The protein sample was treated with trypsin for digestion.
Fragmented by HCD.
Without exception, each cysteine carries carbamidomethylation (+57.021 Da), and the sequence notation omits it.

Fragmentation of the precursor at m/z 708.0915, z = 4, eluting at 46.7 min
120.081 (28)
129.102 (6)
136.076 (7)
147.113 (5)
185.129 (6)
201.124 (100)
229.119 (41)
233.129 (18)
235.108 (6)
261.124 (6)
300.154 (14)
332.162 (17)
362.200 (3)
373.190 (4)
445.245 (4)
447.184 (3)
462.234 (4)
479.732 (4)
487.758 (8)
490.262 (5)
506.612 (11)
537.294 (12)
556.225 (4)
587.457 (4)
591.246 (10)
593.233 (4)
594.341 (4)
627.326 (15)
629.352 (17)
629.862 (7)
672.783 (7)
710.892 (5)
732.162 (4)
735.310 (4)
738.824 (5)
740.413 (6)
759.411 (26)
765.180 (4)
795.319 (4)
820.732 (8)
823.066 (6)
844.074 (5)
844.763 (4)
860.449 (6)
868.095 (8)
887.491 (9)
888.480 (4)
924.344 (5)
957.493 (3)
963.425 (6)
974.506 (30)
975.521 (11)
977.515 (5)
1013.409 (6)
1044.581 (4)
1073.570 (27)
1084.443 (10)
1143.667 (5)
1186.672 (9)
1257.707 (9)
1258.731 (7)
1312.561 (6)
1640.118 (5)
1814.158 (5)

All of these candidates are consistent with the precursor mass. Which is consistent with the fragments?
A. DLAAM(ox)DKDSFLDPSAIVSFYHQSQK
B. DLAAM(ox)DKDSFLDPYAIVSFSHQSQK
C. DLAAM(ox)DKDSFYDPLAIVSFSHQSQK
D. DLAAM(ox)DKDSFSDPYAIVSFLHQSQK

The answer is D. b and y ion matches: 9 for A, 9 for B, 9 for C and 22 for D.

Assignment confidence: almost certain, 99%
Ions assigned: 147.113 y1+, 362.200 y3+, 490.262 y4+, 627.326 y5+, 740.413 y6+, 887.491 y7+, 974.506 y8+, 487.758 y8++, 1073.570 y9+, 537.294 y9++, 1186.672 y10+, 1257.707 y11+, 629.352 y11++, 710.892 y12++, 759.411 y13++, 506.612 y13+++, 860.449 y15++, 844.074 y22+++, 229.119 b2+, 300.154 b3+, 963.425 b9+, 1312.561 b12+, 129.102 y1-H2O+, 957.493 y8-NH3+, 201.124 a2+, 185.129 int LA, 233.129 int PY-CO, 235.108 int SF, 261.124 int PY, 332.162 int PYA, 445.245 int PYAI, 120.081 imm(F), 136.076 imm(Y)